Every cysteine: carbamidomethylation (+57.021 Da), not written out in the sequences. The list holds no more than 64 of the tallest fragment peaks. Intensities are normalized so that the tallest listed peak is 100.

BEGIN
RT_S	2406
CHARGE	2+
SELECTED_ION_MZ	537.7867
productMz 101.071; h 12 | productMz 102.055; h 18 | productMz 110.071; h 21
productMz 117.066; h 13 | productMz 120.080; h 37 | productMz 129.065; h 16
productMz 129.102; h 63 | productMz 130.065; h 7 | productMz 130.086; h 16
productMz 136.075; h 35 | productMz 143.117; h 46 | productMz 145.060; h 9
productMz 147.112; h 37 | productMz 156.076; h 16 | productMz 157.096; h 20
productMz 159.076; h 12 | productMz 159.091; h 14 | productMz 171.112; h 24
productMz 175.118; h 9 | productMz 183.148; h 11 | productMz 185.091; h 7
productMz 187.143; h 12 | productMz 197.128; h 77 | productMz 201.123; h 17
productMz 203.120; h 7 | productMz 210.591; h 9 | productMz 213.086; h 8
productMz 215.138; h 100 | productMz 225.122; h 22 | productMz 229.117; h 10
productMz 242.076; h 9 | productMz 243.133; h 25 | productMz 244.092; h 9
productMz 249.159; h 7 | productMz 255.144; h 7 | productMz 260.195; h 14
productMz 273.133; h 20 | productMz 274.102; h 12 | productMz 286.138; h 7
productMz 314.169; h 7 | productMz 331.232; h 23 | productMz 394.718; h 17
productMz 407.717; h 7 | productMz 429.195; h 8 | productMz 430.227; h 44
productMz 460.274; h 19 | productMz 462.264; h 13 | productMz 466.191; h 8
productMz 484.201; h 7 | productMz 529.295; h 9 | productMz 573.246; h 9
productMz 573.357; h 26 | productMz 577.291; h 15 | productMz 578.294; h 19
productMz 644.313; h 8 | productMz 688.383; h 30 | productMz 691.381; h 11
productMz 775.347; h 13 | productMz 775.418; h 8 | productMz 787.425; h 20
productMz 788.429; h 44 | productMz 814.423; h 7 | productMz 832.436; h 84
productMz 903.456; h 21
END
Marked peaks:
mz,ion
102.055,a1
129.102,y1-H2O
130.086,y1-NH3
147.112,y1
215.138,a2
225.122,b2-H2O
243.133,b2
260.195,y2
314.169,internal-LEA
331.232,y3
407.717,y8-H2O²⁺
429.195,internal-DLEA
460.274,y4
484.201,b5-H2O
573.357,y5
688.383,y6
775.418,y7
814.423,y8-H2O
832.436,y8
Likeliest peptide: EIGSDLEALK
Estimated probability: 0.99
Also possible: none close
PTMs: none; Elemental formula: C46H79N11O18; Calculated mass: 1073.5605 Da; Error: -1.5 ppm; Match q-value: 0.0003; Cleavage: one end was not made by the enzyme

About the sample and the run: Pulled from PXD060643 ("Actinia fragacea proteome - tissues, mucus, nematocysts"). The origin of the sample is Actinia fragacea. Sample conditions: extract: SDT buffer protein extract, trypsin digest. The proteins had been digested by trypsin. Spectra were acquired by HCD fragmentation; the instrument was Q Exactive HF.